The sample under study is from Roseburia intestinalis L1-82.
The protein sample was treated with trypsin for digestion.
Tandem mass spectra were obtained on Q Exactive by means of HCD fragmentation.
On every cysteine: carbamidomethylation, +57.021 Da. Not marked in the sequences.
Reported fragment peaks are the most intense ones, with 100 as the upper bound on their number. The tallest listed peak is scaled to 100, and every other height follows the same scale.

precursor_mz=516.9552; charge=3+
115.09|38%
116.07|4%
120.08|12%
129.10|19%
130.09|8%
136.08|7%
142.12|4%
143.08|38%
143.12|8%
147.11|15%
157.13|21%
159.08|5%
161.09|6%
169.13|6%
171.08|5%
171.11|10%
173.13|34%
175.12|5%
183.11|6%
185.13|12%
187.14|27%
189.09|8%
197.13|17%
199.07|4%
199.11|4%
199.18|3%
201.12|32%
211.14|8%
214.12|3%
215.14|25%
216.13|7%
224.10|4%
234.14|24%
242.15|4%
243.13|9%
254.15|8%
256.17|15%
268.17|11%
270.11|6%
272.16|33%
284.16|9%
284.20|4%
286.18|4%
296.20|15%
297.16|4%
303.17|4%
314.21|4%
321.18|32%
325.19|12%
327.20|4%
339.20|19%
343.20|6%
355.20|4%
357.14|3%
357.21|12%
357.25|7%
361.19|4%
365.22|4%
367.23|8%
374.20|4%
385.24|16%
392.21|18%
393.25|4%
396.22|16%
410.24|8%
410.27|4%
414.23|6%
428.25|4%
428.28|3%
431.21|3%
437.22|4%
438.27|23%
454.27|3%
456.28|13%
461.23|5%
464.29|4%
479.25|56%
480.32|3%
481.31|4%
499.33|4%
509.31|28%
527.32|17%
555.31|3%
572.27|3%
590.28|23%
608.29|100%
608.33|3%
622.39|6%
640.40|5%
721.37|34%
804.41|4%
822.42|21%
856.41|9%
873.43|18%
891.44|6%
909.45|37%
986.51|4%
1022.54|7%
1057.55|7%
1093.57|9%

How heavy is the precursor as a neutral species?
1547.844 Da, which is the difference m/z − 1.00728 multiplied by 3.

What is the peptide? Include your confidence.
AALTVAISTIESASSK
Confidence: 0.99

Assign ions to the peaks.
y6 (608.29), y5 (479.25), a2 (115.09), b2 (143.08), y9 (909.45), y7 (721.37), int(TV-CO) (173.13), int(TVA) (272.16), y3 (321.18), int(TV) (201.12), b6-H2O (509.31), int(LT-CO) (187.14), int(LT) (215.14), y2 (234.14), b5-H2O (438.27), y6-H2O (590.28), int(AL-CO) (157.13), y8 (822.42), b4-H2O (339.20), y1-H2O (129.10), y4 (392.21), b6 (527.32), int(LT-H2O) (197.13), int(ALTV) (385.24), int(LTV-H2O) (296.20), b3 (256.17), y1 (147.11), b5 (456.28), b4 (357.21), int(AL) (185.13), int(ALT-H2O) (268.17), int(VA) (171.11), y11 (1093.57), int(IE) (243.13), y1-NH3 (130.09), int(ST) (189.09), int(TVA-H2O) (254.15), int(VA-CO) (143.12), y2-H2O (216.13), y10 (1022.54), y3²⁺ (161.09), y9-H2O (891.44), b7-H2O (622.39), int(TV-H2O) (183.11), int(SA) (159.08), y5-H2O (461.23), int(ST-H2O) (171.08), b7 (640.40), int(ALT) (286.18), y8-H2O (804.41), int(LTV) (314.21), y4-H2O (374.20), y7²⁺ (361.19), int(VAI) (284.20), y3-H2O (303.17), a6 (499.33), int(STIE) (431.21), a5 (428.28)

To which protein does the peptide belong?
Small ribosomal subunit protein bS20 (rpsT, C7GEH0), residues 61 to 76.

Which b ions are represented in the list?
b2, b3, b4, b5, b6 and b7.